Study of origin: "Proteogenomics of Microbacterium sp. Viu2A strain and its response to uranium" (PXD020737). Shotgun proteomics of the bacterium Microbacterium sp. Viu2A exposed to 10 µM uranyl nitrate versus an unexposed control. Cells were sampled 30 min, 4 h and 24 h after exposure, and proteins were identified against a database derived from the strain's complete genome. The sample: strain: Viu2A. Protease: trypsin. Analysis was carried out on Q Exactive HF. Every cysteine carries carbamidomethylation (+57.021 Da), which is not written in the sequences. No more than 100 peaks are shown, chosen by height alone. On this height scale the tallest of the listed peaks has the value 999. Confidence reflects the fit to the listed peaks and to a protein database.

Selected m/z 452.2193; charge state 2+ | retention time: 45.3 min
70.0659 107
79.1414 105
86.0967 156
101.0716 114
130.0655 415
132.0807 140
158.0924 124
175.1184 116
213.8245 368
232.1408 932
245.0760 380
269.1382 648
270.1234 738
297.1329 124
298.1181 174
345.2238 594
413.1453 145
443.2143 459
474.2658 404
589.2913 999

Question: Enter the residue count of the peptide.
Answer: Length: 7 residues.

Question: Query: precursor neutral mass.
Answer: The value is 902.424 Da, the product of (m/z − 1.00728) and 2.

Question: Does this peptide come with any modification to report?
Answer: No reportable modification.

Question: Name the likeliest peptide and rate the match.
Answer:
- QWDEIGR, probability 99%

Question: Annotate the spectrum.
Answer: imm(L/I) at 86.10; a1 at 101.07; y1-17 at 158.09; y1 at 175.12; y2 at 232.14; internal DE at 245.08; b2-18 at 297.13; b2-17 at 298.12; y3 at 345.22; b3-17 at 413.15; parent-18^2 at 443.21; y4 at 474.27; y5 at 589.29

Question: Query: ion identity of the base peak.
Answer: Ion y5 is the peak at m/z 589.2913: the last 5 residues (DEIGR), charge 1+.

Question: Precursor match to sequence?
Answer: Expected m/z 452.2196; deviation -0.6 ppm.

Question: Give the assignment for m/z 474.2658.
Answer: The annotation at m/z 474.2658 is y4, which stands for the last 4 residues (EIGR), charge 1+.